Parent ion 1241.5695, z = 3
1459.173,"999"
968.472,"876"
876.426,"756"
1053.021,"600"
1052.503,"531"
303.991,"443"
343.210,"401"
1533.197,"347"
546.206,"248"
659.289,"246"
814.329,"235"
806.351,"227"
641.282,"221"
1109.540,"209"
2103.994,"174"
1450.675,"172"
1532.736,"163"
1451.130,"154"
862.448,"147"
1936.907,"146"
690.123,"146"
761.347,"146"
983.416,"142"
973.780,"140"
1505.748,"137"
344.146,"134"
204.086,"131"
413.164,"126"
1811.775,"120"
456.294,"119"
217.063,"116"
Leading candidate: DSLDDLFPSEEEQNPAPSPGGGDVAAQHGGYEIPAR
Confidence: probable, 90%
Mods: none; Molecular formula: C159H236N44O60; Calculated monoisotopic mass: 3721.6768 Da; Mass error: +2.6 ppm; Backbone bonds with an ion: 10 of 35; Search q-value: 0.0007; Source protein: Kinesin light chain (KLC2, A0AAA9S260); Measured neutral mass: 3721.687 Da
Labelled peaks:
1459.173,"999" y29^2
968.472,"876" y20^2
876.426,"756" y18^2
1053.021,"600" n/a
1052.503,"531" y22^2
303.991,"443" n/a
343.210,"401" y3
1533.197,"347" n/a
546.206,"248" b5
659.289,"246" b6
814.329,"235" n/a
806.351,"227" b7
641.282,"221" b6-H2O
1109.540,"209" y23^2
2103.994,"174" n/a
1450.675,"172" y29-NH3^2
1532.736,"163" n/a
1451.130,"154" b29-NH3^2
862.448,"147" y8
1936.907,"146" n/a
690.123,"146" n/a
761.347,"146" n/a
983.416,"142" n/a
973.780,"140" n/a
1505.748,"137" n/a
344.146,"134" int(LDD)
204.086,"131" n/a
413.164,"126" b4-H2O
1811.775,"120" n/a
456.294,"119" y4
217.063,"116" n/a

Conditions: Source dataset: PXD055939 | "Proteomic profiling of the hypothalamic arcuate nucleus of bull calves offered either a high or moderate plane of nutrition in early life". Sampled organism(s): Bos taurus. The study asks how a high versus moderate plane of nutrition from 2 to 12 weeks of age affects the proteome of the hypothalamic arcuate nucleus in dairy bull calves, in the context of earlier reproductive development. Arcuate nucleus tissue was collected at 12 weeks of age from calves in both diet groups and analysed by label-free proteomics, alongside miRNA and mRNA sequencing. Sample details: material: hypothalamic arcuate nucleus. For digestion, trypsin was used. Instrument and fragmentation method: Q Exactive HF, HCD.